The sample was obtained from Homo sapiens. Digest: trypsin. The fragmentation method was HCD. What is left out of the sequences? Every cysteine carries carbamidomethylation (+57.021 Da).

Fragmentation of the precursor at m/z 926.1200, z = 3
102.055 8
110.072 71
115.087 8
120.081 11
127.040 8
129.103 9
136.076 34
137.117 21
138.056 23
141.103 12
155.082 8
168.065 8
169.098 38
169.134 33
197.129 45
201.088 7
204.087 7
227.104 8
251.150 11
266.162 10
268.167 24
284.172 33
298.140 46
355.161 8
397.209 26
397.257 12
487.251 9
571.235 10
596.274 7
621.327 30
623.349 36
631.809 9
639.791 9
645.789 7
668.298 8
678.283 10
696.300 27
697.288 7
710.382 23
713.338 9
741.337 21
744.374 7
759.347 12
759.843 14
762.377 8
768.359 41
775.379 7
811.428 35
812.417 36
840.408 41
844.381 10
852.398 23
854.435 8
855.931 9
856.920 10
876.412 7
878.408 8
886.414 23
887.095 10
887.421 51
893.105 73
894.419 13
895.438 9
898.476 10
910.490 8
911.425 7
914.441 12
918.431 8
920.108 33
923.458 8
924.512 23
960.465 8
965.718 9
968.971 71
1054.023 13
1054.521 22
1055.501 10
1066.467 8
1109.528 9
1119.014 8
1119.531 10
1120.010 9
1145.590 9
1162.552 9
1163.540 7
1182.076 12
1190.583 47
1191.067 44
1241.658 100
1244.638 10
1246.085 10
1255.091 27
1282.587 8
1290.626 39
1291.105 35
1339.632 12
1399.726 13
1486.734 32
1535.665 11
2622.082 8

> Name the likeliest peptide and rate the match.
VPAEGSEGLPESHSGTPGYLTSPELHK (almost certain)

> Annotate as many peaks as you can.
{"1241.658": "y11", "110.072": "immonium H", "968.971": "y18²⁺", "1190.583": "y23²⁺", "298.140": "int. PAE", "197.129": "b2", "768.359": "b16²⁺", "840.408": "b9", "1290.626": "y25²⁺", "169.098": "int. PA", "623.349": "y5", "812.417": "y15²⁺", "811.428": "y7", "136.076": "immonium Y", "284.172": "y2", "920.108": "prec-H2O³⁺", "169.134": "a2", "1486.734": "y14", "621.327": "y11²⁺", "1255.091": "y24²⁺", "397.209": "b4", "268.167": "b3", "924.512": "y8", "710.382": "y6", "1054.521": "y20²⁺+i", "759.843": "b16-H2O²⁺+i", "1054.023": "y20²⁺", "1399.726": "y13", "759.347": "b16-H2O²⁺", "141.103": "int. PA-CO", "397.257": "y3", "1182.076": "y23-NH3²⁺", "251.150": "int. LH", "266.162": "y2-H2O", "1246.085": "y24-H2O²⁺", "571.235": "int. PAEGSE", "855.931": "y16²⁺", "129.103": "y1-H2O", "1109.528": "y21-H2O²⁺", "155.082": "int. PG", "960.465": "y18-NH3²⁺", "227.104": "int. PE", "355.161": "int. PAEG", "102.055": "immonium E", "911.425": "y17-H2O²⁺", "201.088": "int. AE"}

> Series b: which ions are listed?
b2, b3, b4, b9 and b16.